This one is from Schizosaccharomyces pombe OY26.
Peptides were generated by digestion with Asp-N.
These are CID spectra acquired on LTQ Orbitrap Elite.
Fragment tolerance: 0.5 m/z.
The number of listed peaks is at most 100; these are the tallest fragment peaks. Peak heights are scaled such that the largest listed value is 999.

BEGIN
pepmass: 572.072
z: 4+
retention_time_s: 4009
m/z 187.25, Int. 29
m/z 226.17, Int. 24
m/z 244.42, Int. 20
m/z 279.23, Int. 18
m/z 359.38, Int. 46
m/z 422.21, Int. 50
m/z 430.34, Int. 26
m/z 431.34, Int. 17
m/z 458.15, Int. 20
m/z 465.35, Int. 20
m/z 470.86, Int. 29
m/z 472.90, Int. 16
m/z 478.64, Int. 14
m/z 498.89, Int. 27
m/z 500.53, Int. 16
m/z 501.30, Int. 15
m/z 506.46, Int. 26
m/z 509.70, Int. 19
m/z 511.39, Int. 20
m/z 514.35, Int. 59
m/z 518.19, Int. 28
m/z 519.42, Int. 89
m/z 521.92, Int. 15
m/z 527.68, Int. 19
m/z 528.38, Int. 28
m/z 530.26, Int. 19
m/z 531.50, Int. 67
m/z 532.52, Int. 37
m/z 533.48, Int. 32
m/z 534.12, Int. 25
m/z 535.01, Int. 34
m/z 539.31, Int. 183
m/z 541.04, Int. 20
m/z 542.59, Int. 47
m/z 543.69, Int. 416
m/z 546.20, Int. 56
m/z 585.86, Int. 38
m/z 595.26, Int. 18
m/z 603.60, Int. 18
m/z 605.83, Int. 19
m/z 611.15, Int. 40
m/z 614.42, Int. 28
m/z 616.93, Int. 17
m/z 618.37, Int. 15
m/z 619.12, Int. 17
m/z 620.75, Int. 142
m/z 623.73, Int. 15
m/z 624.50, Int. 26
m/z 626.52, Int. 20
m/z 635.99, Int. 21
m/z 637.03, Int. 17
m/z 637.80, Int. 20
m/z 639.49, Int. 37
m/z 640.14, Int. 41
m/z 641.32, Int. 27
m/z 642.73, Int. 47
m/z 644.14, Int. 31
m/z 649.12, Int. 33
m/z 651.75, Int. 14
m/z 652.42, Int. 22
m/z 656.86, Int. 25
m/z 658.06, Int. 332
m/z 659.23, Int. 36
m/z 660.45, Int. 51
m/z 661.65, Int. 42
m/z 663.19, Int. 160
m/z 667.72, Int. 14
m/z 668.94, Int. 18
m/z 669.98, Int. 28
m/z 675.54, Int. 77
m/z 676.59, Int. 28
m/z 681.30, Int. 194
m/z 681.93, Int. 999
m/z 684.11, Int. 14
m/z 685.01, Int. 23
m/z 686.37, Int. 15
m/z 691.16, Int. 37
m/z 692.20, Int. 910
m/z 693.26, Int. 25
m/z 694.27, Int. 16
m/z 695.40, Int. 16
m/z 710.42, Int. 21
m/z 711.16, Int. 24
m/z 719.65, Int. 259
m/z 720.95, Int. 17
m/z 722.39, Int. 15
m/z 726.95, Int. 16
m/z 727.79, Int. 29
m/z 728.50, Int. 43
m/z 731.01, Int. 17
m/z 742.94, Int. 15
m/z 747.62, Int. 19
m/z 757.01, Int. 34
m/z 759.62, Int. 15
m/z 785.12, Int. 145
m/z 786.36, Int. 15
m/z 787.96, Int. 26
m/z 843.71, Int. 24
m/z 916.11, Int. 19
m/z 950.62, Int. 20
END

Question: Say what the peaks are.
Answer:
m/z 359.38: y3+
m/z 430.34: y4+
m/z 519.42: y13-H2O+++
m/z 531.50: y5+
m/z 539.31: b5-NH3+
m/z 658.06: y16+++
m/z 660.45: y6+

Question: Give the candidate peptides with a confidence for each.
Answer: DKAIKRWNIRNMVETAAIR
Assignment confidence: 95%
Competing matches: none close